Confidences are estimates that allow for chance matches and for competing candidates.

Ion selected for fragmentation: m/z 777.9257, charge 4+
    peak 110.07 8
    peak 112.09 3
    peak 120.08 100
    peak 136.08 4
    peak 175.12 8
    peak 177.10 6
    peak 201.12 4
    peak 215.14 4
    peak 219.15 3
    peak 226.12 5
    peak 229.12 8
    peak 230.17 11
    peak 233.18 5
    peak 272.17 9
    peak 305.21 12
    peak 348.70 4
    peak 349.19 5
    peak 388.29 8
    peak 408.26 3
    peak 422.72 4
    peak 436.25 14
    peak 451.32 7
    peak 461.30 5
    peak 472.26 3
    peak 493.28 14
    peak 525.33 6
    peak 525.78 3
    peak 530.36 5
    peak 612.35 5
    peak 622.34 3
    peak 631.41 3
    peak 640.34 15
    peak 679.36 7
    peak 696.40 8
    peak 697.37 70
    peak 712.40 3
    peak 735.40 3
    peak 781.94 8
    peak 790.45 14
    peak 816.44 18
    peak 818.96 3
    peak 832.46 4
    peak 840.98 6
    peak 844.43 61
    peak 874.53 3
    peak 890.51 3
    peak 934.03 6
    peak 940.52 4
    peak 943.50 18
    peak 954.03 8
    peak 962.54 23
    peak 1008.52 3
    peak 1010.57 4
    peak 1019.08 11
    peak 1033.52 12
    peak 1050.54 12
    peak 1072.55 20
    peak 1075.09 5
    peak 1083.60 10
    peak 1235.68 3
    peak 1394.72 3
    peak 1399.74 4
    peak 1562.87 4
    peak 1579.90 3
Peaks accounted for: y1 +R (175.12) | y2 +P (272.17) | y4 +PR (525.33) | y6 +GN (696.40) | y6++ (348.70) | y9 +PQE (1050.54) | y9++ (525.78) | y11 +PK[TMTpro] (1579.90) | y11++ (790.45) | y12++ +T (840.98) | y13++ +V (890.51) | y14++ +S (934.03) | y15++ +G (962.54) | y16++ +I (1019.08) | y17++ +E (1083.60) | b1 +[TMTpro]-M (436.25) | b2 +G (493.28) | b3 +F (640.34) | b4 +G (697.37) | b5 +F (844.43) | b6 +V (943.50) | b7 +E (1072.55) | y9-NH3 (1033.52) | y11-NH3 (1562.87) | y11-NH3++ (781.94) | y12-NH3++ (832.46) | y15-NH3++ (954.03) | y16-NH3++ (1010.57) | y17-NH3++ (1075.09) | b4-H2O (679.36) | a1 (408.26) | a3 (612.35) | a5 (816.44) | int VT (201.12) | int PQ (226.12) | int VE (229.12) | int PK[TMTpro] (530.36) | int TPK[TMTpro] (631.41) | immonium R-NH3 (112.09) | immonium F (120.08) | whole tag (305.21)
Best candidate: [TMTpro]-MGFGFVEIGSVTPK[TMTpro]PQEGNPRPR
Estimated probability: 99%
Other candidates: none
Mods: a TMTpro tag on the N-terminus and a TMTpro tag on K14
Theoretical neutral mass: 3107.6836 Da
Error: -3.2 ppm
Bonds covered: 17 of 22
From protein: Dihydroorotate dehydrogenase (quinone), mitochondrial (DHODH, Q02127)
Organism: Homo sapiens
Measured neutral mass: 3107.674 Da

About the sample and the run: organism=Homo sapiens. Experimental condition: strain: LNCaP; material: nuclear lysate. The protein sample was treated with trypsin for digestion. How were the spectra acquired? On Orbitrap Exploris 480, using HCD.